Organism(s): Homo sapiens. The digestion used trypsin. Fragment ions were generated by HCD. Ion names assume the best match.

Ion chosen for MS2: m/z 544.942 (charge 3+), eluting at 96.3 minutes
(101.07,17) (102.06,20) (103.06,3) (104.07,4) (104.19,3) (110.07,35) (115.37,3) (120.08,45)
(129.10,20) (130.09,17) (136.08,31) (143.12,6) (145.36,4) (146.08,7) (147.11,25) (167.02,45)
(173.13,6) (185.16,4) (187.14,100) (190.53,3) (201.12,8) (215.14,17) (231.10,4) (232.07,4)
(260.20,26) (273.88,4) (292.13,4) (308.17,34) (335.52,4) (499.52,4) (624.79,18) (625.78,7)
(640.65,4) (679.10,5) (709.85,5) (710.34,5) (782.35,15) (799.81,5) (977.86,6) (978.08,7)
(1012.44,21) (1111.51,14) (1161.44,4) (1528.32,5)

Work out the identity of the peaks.
- y1 +K, 147.11
- y2 +L, 260.20
- y6, 782.35
- y8 +TE, 1012.44
- y9 +V, 1111.51
- y10^2 +H, 624.79
- y12^2 +GL, 709.85
- b2 +TI, 215.14
- y1-H2O, 129.10
- y1-NH3, 130.09
- a2, 187.14
- int(VT-CO), 173.13
- int(VT), 201.12
- int(TE), 231.10
- int(GLH), 308.17
- imm. E, 102.06
- imm. H, 110.07
- imm. Y, 136.08

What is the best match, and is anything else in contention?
{"TIGLHVTEYEDN[Deamidated]LK": 0.99}

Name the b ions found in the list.
b2.

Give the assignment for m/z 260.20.
It is y2 at m/z 260.20: the last 2 residues (LK), charge 1+.